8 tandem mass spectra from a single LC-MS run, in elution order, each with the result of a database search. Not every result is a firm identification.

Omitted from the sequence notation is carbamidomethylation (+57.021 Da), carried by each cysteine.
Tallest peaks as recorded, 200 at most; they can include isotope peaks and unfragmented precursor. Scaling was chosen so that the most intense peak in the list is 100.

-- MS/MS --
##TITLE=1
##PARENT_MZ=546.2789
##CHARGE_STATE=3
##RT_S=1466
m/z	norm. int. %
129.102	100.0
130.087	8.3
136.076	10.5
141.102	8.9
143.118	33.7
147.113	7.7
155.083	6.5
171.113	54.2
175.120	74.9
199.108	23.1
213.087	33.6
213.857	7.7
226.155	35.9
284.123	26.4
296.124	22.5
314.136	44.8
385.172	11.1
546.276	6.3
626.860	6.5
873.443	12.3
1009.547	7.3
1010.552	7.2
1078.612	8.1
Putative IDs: unidentified

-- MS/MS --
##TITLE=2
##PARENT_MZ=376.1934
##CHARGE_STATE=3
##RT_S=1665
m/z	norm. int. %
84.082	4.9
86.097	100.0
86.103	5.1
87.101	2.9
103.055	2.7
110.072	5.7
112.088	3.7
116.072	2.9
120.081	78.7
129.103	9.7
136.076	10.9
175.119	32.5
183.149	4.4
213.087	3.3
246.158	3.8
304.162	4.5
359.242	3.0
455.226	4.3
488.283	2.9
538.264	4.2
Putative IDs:
#1 HFAADPELAR, 65%
#2 FGRLDAYER, 15%
The fragments do not clearly separate these candidates.
Assigned peaks for the leading candidate: 86.097 is L/I immonium, 87.101 is L/I immonium iso1, 110.072 is H immonium, 112.088 is R-NH3 immonium, 120.081 is F immonium, 175.119 is y1, 213.087 is DP internal, 246.158 is y2, 359.242 is y3, 488.283 is y4

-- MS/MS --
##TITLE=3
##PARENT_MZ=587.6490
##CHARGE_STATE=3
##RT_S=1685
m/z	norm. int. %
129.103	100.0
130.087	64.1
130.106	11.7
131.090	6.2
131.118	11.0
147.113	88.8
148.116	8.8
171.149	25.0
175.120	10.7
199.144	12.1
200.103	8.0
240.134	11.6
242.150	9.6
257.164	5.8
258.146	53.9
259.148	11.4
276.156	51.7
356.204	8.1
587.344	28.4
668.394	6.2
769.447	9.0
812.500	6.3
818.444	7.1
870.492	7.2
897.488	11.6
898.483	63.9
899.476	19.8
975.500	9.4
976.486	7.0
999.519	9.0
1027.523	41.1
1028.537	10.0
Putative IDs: unknown

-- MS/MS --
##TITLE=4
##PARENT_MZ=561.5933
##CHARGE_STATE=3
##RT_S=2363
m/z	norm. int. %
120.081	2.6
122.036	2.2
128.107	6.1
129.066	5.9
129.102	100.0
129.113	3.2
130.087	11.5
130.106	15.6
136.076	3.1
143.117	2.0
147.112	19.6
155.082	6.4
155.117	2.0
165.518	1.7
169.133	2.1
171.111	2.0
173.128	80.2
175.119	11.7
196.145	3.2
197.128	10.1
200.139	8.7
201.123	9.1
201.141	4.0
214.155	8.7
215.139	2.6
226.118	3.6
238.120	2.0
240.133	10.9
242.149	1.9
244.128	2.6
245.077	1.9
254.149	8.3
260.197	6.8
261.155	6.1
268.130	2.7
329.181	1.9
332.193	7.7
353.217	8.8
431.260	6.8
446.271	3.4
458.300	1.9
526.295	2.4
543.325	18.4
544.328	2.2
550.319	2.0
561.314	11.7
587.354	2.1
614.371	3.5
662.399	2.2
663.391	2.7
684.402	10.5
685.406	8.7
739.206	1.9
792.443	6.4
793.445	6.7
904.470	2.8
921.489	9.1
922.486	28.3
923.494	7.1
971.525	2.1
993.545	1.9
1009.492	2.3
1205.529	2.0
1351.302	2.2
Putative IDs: none found

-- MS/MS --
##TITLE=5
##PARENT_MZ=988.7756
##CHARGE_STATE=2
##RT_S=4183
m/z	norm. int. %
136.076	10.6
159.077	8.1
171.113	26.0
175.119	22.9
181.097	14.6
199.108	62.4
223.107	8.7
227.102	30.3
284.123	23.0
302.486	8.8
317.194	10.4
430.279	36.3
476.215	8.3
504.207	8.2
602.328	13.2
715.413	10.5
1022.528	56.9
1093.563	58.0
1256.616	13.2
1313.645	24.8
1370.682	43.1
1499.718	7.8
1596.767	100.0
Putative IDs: not identified

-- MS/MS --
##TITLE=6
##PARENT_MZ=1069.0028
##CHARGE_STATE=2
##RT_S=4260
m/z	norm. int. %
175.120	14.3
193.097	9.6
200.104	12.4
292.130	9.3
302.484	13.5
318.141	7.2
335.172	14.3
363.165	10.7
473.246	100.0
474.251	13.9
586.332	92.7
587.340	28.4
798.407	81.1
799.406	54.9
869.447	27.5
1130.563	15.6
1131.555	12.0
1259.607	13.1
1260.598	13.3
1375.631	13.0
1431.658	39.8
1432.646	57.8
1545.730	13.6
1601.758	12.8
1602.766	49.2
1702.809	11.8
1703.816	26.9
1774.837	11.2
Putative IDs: not identified
A peptide near this m/z would explain some peaks: AAGYATGLGDEGGFAPDLPSNR (2+), giving 175.120 is y1, 200.104 is b3, 363.165 is b4, 473.246 is y4, 586.332 is y5, 798.407 is y7, 869.447 is y8, 1130.563 is y11, 1259.607 is y12, 1431.658 is y14, 1601.758 is y16, 1702.809 is y17

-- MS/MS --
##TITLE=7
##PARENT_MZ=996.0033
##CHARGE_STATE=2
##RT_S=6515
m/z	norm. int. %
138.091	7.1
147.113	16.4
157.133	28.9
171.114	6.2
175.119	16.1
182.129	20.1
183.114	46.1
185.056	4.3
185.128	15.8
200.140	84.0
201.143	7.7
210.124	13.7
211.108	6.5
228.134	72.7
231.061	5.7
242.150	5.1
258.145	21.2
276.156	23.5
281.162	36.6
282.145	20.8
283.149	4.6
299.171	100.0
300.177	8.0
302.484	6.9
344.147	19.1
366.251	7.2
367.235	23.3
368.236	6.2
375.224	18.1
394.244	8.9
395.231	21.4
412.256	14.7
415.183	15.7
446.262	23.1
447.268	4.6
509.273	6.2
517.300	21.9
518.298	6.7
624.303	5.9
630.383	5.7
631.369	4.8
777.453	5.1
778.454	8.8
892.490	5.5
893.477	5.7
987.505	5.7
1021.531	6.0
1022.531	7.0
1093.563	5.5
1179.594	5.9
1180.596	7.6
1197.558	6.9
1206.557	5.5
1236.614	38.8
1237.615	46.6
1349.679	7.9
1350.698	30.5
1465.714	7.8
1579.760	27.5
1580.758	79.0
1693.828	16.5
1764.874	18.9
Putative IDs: no confident match

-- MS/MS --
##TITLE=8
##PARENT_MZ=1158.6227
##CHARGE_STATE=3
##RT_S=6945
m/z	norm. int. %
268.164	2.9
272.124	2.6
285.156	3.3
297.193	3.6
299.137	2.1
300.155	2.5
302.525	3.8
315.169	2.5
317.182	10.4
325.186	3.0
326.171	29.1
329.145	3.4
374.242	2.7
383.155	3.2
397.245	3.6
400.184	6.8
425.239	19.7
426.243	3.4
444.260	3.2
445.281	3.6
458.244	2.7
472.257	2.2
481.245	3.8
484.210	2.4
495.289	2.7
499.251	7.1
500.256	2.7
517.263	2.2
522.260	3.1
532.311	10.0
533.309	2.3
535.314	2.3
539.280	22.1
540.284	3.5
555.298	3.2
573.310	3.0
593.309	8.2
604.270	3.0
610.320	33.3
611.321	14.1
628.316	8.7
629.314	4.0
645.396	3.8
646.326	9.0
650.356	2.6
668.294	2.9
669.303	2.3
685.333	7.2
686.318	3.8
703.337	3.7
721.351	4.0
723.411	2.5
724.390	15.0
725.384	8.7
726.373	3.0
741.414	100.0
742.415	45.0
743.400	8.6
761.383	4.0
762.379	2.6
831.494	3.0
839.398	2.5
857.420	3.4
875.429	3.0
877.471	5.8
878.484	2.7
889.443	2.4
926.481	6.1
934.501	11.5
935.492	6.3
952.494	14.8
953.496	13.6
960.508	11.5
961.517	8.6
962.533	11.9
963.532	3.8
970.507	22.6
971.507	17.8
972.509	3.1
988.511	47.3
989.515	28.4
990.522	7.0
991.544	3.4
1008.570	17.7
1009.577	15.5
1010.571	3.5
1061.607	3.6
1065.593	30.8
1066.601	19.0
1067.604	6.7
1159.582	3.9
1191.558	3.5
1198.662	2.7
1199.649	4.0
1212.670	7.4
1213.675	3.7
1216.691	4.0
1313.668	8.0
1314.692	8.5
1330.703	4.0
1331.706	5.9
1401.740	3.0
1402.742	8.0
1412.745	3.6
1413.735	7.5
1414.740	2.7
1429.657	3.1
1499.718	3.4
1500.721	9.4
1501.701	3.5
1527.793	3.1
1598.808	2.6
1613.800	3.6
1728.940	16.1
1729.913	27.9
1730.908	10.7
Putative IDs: no peptide assigned

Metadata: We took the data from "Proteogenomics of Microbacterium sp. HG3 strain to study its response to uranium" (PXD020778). The origin of the sample is Microbacterium sp. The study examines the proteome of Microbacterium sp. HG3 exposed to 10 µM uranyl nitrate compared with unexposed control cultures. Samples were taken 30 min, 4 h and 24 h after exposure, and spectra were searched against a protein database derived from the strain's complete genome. The sample: strain: HG3. Digestion of the proteins employed trypsin. Mass spectrometer: Q Exactive HF.